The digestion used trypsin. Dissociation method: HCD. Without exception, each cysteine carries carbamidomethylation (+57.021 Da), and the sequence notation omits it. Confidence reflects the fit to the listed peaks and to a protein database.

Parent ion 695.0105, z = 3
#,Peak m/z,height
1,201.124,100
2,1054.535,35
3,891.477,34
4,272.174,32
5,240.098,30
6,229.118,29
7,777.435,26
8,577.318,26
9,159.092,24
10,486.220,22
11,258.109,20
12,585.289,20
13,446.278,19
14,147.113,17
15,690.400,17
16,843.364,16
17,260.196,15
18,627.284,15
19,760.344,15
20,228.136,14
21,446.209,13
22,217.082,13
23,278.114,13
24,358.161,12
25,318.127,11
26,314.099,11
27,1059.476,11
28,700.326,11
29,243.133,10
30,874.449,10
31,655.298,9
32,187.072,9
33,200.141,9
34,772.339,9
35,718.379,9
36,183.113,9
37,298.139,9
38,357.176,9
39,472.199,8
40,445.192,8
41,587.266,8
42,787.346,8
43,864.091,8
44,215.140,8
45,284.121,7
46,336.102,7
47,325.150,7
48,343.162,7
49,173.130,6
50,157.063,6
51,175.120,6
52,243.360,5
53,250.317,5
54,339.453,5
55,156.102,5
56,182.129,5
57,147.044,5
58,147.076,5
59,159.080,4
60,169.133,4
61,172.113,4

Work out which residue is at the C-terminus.
Lysine (K).

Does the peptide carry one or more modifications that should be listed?
No, there is none to report.

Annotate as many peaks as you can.
147.113 [y1]; 260.196 [y2]; 446.278 [y3]; 577.318 [y4]; 690.400 [y5]; 777.435 [y6]; 891.477 [y7]; 1054.535 [y8]; 229.118 [b2]; 358.161 [b3]; 486.220 [b4]; 585.289 [b5]; 787.346 [b7]; 874.449 [y7-NH3]; 201.124 [a2]; 200.141 [internal QV-CO]; 215.140 [internal IE-CO]; 217.082 [internal SE]; 228.136 [internal QV]; 240.098 [internal EQ-H2O]; 243.133 [internal IE]; 258.109 [internal EQ]; 278.114 [internal YN]; 318.127 [internal MW]; 343.162 [internal QVD]; 357.176 [internal EQV]; 445.192 [internal DSEI]; 446.209 [internal NSLM]; 159.092 [Imm-W]

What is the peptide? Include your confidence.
{"DIEQVDSEIYNSLMWIK": "very strong"}

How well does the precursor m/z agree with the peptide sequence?
The theoretical m/z is 695.0066, which gives an error of +5.6 ppm.

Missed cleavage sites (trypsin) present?
No site was missed.

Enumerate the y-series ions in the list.
y1, y2, y3, y4, y5, y6, y7 and y8.

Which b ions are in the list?
b2, b3, b4, b5 and b7.